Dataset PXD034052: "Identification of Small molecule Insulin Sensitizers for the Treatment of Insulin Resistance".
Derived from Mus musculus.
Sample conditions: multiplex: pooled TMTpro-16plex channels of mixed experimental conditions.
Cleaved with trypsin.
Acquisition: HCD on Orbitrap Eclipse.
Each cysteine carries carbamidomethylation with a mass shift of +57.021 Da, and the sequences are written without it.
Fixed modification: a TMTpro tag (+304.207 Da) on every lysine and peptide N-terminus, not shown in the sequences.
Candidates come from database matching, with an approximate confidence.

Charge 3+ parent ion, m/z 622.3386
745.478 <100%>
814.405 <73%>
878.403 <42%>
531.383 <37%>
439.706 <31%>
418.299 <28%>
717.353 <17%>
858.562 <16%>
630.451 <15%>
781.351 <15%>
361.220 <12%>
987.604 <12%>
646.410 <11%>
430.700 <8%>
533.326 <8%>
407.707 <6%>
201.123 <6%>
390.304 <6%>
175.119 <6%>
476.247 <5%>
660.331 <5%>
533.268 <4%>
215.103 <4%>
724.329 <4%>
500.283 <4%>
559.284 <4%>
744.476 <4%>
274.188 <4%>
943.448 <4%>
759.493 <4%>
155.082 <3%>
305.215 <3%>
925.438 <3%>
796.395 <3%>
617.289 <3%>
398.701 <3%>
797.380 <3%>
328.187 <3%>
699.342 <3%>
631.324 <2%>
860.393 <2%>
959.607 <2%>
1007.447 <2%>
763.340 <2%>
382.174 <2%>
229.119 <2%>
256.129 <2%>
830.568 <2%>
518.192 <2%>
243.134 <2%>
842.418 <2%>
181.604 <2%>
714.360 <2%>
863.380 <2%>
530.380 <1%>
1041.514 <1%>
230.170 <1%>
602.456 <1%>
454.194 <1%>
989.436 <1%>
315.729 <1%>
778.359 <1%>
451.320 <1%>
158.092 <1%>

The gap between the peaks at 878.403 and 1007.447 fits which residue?
Delta = 129.044; match: glutamate (E) (residue mass 129.043).

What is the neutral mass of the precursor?
Result 1863.994 Da; calc: (m/z − 1.00728) × 3.

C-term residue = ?
That is arginine (R).

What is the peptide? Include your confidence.
ILVDLEPGTM(ox)DSVR
Confidence: 99%

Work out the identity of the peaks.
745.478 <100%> b4
814.405 <73%> y8-CH4SO
878.403 <42%> y8
531.383 <37%> b2
439.706 <31%> y8 2+
418.299 <28%> b1
717.353 <17%> y7-CH4SO
858.562 <16%> b5
630.451 <15%> b3
781.351 <15%> y7
361.220 <12%> y3
987.604 <12%> b6
646.410 <11%> unassigned
430.700 <8%> y8-H2O 2+
533.326 <8%> unassigned
407.707 <6%> y8-CH4SO 2+
201.123 <6%> internal DL-CO
390.304 <6%> a1
175.119 <6%> y1
476.247 <5%> y4
660.331 <5%> y6-CH4SO
533.268 <4%> unassigned
215.103 <4%> internal VD
724.329 <4%> y6
500.283 <4%> unassigned
559.284 <4%> y5-CH4SO
744.476 <4%> unassigned
274.188 <4%> y2
943.448 <4%> y9-CH4SO
759.493 <4%> unassigned
155.082 <3%> internal PG
305.215 <3%> whole tag
925.438 <3%> unassigned
796.395 <3%> unassigned
617.289 <3%> unassigned
398.701 <3%> unassigned
797.380 <3%> unassigned
328.187 <3%> internal LVD
699.342 <3%> unassigned
631.324 <2%> unassigned
860.393 <2%> y8-H2O
959.607 <2%> a6
1007.447 <2%> y9
763.340 <2%> y7-H2O
382.174 <2%> y7-H2O 2+
229.119 <2%> internal DL
256.129 <2%> internal PGT
830.568 <2%> a5
518.192 <2%> internal PGTM(ox)D
243.134 <2%> internal LE
842.418 <2%> unassigned
181.604 <2%> unassigned
714.360 <2%> unassigned
863.380 <2%> unassigned
530.380 <1%> unassigned
1041.514 <1%> unassigned
230.170 <1%> unassigned
602.456 <1%> a3
454.194 <1%> unassigned
989.436 <1%> y9-H2O
315.729 <1%> unassigned
778.359 <1%> unassigned
451.320 <1%> unassigned
158.092 <1%> y1-NH3

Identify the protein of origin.
Tubulin beta-3 chain (Tubb3, Q9ERD7), residues 64 to 77 (shared; other genes: 3).

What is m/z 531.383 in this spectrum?
Ion b2 is the peak at m/z 531.383: the first 2 residues (IL), charge 1+.

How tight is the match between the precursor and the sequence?
Using the theoretical m/z of 622.3385, one obtains an error of +0.2 ppm.

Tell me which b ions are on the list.
b1, b2, b3, b4, b5 and b6.